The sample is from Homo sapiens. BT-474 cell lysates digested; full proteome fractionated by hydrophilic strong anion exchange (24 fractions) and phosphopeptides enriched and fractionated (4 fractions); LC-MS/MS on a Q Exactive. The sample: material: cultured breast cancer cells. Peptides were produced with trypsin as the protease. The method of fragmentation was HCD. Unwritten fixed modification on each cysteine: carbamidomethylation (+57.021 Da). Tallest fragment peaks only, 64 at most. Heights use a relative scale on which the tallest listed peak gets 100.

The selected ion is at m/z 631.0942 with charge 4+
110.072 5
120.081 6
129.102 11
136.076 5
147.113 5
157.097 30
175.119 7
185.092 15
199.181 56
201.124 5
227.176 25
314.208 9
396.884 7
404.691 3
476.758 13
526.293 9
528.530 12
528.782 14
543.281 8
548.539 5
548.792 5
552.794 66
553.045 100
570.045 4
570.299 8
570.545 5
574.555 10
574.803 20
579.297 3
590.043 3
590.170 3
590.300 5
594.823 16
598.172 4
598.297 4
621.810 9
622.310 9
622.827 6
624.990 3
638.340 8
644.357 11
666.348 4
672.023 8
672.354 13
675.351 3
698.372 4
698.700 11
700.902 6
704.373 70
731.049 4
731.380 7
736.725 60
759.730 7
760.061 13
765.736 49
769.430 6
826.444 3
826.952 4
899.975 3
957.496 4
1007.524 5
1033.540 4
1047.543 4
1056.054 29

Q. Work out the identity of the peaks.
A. [(175.119, "y1"), (476.758, "y10^2"), (526.293, "y11^2"), (594.823, "y12^2"), (396.884, "y12^3"), (644.357, "y13^2"), (700.902, "y14^2"), (769.430, "y15^2"), (826.444, "y16^2"), (638.340, "y18^3"), (1007.524, "y19^2"), (672.023, "y19^3"), (1056.054, "y20^2"), (704.373, "y20^3"), (736.725, "y21^3"), (552.794, "y21^4"), (765.736, "y22^3"), (574.555, "y22^4"), (227.176, "b2"), (314.208, "b3"), (1047.543, "y20-17^2"), (199.181, "a2"), (129.102, "int. VG-28"), (157.097, "int. VG"), (185.092, "int. SP"), (201.124, "int. IS"), (110.072, "immonium H"), (120.081, "immonium F"), (553.045, "y21^4 13C"), (574.803, "y22^4 13C"), (672.354, "y19^3 13C"), (826.952, "y16^2 13C")]

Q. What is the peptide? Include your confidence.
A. LISPPTNFNHLVHVGPANGRPGAR
Match confidence: 0.99